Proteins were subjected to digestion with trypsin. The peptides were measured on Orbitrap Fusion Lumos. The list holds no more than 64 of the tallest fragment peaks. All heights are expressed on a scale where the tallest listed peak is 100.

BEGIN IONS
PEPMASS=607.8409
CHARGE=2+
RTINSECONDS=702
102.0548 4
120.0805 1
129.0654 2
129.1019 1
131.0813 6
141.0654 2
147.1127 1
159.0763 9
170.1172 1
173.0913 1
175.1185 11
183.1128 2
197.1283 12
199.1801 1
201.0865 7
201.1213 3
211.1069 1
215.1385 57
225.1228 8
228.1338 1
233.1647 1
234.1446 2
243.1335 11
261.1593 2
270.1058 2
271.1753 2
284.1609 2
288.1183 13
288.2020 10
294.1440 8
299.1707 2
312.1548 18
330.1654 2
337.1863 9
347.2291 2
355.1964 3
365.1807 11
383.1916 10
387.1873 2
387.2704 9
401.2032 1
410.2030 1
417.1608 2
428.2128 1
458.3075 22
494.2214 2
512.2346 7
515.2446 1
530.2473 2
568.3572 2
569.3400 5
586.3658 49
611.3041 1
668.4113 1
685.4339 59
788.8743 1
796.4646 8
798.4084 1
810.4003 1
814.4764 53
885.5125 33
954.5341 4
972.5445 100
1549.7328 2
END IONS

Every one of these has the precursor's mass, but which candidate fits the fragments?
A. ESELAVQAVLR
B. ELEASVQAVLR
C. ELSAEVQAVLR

C, that is, ELSAEVQAVLR.

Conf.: very high
Peak assignments: 102.05 is a1, 131.08 is int. SA-CO, 141.07 is int. SA-H2O, 159.08 is int. SA, 173.09 is int. AE-CO, 175.12 is y1, 183.11 is int. LS-H2O, 201.09 is int. AE, 201.12 is int. LS, 215.14 is a2, 225.12 is b2-H2O, 228.13 is int. VQ, 243.13 is b2, 270.11 is int. SAE-H2O, 271.18 is y2-NH3, 288.12 is int. SAE, 288.20 is y2, 299.17 is int. VQA, 312.15 is b3-H2O, 330.17 is b3, 383.19 is b4-H2O, 387.19 is int. SAEV, 387.27 is y3, 401.20 is b4, 428.21 is int. AEVQ, 458.31 is y4, 512.23 is b5-H2O, 530.25 is b5, 569.34 is y5-NH3, 586.37 is y5, 611.30 is b6-H2O, 668.41 is y6-NH3, 685.43 is y6, 796.46 is y7-H2O, 810.40 is b8-H2O, 814.48 is y7, 885.51 is y8, 954.53 is y9-H2O, 972.54 is y9